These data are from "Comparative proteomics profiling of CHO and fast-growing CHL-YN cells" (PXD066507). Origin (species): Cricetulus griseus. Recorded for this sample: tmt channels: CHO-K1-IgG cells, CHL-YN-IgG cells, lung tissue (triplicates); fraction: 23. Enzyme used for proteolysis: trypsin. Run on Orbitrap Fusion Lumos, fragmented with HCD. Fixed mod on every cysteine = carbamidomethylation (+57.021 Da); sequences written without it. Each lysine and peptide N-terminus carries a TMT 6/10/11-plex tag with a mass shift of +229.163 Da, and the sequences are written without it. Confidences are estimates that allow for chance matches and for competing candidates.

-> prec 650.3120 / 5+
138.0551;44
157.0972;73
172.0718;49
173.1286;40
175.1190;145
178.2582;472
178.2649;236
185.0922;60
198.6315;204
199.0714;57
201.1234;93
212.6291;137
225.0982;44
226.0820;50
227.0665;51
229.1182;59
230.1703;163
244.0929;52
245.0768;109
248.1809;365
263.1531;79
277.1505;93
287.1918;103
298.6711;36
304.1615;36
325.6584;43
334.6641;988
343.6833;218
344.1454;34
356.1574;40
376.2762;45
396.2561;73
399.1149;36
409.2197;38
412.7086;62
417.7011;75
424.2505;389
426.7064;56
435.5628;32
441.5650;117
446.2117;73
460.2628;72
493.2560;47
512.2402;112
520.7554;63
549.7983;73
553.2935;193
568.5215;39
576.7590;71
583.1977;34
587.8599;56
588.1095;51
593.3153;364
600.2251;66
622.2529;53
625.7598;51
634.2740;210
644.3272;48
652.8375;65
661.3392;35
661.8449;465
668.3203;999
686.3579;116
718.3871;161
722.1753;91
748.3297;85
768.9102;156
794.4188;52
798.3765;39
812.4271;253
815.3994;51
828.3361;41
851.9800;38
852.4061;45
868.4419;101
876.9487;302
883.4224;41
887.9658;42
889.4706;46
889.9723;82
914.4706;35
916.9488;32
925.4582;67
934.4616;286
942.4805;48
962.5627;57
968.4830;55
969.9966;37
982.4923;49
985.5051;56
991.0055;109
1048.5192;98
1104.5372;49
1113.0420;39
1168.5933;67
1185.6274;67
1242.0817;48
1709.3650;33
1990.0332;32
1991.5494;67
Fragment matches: 157.10 is int(PS-CO) | 172.07 is int(GN) | 173.13 is int(SI-CO) | 175.12 is y1 | 185.09 is int(PS) | 201.12 is int(SI) | 212.63 is b2++ | 225.10 is int(HS) | 226.08 is int(NE-H2O) | 227.07 is int(ED-H2O) | 229.12 is int(DL) | 230.17 is whole tag | 244.09 is int(NE) | 245.08 is int(ED) | 277.15 is b3++ | 287.19 is b1 | 304.16 is y2 | 325.66 is b4-H2O++ | 334.66 is b4++ | 343.68 is y5++ | 344.15 is int(DLD) | 356.16 is int(PSGN) | 396.26 is a2 | 409.22 is int(HSIA) | 417.70 is b6-H2O++ | 424.25 is b2 | 426.71 is b6++ | 441.57 is y11+++ | 446.21 is b7-H2O++ | 460.26 is y3 | 493.26 is y8++ | 512.24 is b8++ | 549.80 is y9++ | 553.29 is b3 | 576.76 is b9++ | 593.32 is y10++ | 600.23 is int(PSGNED) | 625.76 is b10-NH3++ | 634.27 is b10++ | 652.84 is y11-H2O++ | 661.84 is y11++ | 668.32 is b4 | 686.36 is y5 | 718.39 is y12++ | 748.33 is b12++ | 768.91 is y13++ | 798.38 is y6-NH3 | 812.43 is y14++ | 815.40 is y6 | 852.41 is b6 | 868.44 is y15-NH3++ | 876.95 is y15++ | 914.47 is y7 | 925.46 is y16-H2O++ | 934.46 is y16++ | 968.48 is y8-NH3 | 982.49 is y17-NH3++ | 985.51 is y8 | 991.01 is y17++ | 1048.52 is y18++ | 1113.04 is y19++ | 1168.59 is y10-NH3 | 1185.63 is y10 | 1242.08 is y22++
Likeliest peptide: GHEDPSGNEDLDESTIHSIAVEPERER
Probability correct: 0.99
Lower-ranked matches: n/a
Mods: only the fixed ones | Error: +0.3 ppm | Backbone bonds with an ion: 24 of 26 | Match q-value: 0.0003